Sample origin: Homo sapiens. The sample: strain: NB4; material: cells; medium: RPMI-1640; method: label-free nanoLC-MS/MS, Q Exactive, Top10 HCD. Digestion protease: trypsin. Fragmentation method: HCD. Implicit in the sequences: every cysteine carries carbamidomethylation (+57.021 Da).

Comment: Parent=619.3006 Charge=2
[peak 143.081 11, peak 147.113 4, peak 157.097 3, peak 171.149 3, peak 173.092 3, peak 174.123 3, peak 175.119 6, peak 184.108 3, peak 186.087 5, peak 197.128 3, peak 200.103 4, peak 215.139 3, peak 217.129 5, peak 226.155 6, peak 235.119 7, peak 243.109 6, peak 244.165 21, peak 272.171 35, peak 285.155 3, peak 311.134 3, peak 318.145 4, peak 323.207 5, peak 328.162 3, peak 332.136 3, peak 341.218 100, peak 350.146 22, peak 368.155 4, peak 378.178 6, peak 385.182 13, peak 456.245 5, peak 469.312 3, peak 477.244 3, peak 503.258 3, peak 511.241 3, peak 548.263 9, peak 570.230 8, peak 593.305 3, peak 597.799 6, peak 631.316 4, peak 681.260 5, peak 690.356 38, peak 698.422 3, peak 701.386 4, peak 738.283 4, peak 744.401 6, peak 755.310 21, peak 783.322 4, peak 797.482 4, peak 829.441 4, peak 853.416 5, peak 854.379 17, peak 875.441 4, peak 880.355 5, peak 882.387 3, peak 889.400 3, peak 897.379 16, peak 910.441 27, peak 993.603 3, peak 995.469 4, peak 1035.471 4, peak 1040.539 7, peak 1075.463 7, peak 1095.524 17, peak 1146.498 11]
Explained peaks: 143.081 is b1, 147.113 is y1, 186.087 is internal-GQ, 200.103 is b2, 226.155 is y2-H2O, 235.119 is internal-PH, 243.109 is internal-GQG, 244.165 is y2, 311.134 is b3-NH3, 318.145 is internal-GYP, 323.207 is y3-H2O, 328.162 is b3, 341.218 is y3, 350.146 is internal-PHD, 368.155 is b4-NH3, 385.182 is b4, 456.245 is y4, 511.241 is y9-NH3++, 548.263 is y10++, 593.305 is y5, 690.356 is y6, 853.416 is y7, 880.355 is b8-NH3, 897.379 is b8, 910.441 is y8, 1095.524 is y10
Peptide candidates: {"(+43.01)-VGQGYPHDPPK": "near certain"}
Share of listed intensity explained: 61%
Cleavages seen: 10 of 10
Protein: NEDD8-conjugating enzyme Ubc12 (UBE2M, P61081)
Location: 82-92
Taxon: Homo sapiens
Observed mass: 1236.587 Da
Residues the ladder does not order: none